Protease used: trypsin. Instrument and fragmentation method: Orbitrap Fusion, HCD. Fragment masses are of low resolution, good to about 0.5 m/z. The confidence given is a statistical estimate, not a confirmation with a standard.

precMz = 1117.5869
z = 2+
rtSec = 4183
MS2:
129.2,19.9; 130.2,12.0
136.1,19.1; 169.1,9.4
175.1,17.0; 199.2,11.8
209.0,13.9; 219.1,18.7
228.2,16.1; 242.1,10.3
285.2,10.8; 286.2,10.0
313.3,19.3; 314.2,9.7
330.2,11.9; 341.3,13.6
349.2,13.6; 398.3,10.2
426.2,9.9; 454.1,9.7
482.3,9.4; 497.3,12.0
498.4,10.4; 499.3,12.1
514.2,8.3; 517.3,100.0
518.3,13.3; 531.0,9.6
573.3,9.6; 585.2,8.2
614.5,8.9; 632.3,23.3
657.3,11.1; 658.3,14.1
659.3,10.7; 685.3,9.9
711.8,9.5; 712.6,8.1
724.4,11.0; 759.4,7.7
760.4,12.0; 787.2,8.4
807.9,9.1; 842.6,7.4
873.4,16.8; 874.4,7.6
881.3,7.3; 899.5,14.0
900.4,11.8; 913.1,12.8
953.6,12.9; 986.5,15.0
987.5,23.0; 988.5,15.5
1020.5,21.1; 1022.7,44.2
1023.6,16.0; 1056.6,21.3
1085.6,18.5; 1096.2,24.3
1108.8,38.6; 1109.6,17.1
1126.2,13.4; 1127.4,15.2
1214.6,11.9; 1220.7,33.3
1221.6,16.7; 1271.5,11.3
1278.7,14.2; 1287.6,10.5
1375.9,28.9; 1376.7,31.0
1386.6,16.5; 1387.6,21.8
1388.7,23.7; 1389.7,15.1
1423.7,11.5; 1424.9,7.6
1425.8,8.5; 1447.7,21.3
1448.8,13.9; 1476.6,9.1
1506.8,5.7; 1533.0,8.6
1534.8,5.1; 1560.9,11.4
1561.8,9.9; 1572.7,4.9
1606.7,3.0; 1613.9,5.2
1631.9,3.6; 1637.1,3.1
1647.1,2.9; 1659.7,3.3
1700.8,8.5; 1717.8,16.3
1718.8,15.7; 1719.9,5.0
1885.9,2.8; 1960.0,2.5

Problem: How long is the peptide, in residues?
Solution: 21 residues long.

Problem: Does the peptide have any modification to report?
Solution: No modification to report.

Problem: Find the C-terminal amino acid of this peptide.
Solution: K, lysine.

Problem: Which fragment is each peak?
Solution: 349.2 is y3; 517.3 is y5; 632.3 is y6; 760.4 is y7; 1020.5 is y9; 1220.7 is y11; 1447.7 is y13; 724.4 is y13 2+; 1560.9 is y14; 1631.9 is y15; 330.2 is b3; 787.2 is b8; 1214.6 is b12; 1717.8 is b16; 1885.9 is b18; 1613.9 is y15-H2O; 585.2 is b6-H2O; 657.3 is b7-NH3; 1700.8 is b16-NH3; 759.4 is a8; 986.5 is a10; 499.3 is y5-H2O or b5-NH3; 873.4 is y8 or a9; 1108.8 is parent-H2O 2+; 518.3 is y5 iso1; 1221.6 is y11 iso1; 1448.8 is y13 iso1; 1561.8 is y14 iso1

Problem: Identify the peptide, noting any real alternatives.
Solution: NSQGESALNLSLFLKDPATTK (firm)

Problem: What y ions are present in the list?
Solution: y3, y5, y6, y7, y9, y11, y13, y14 and y15.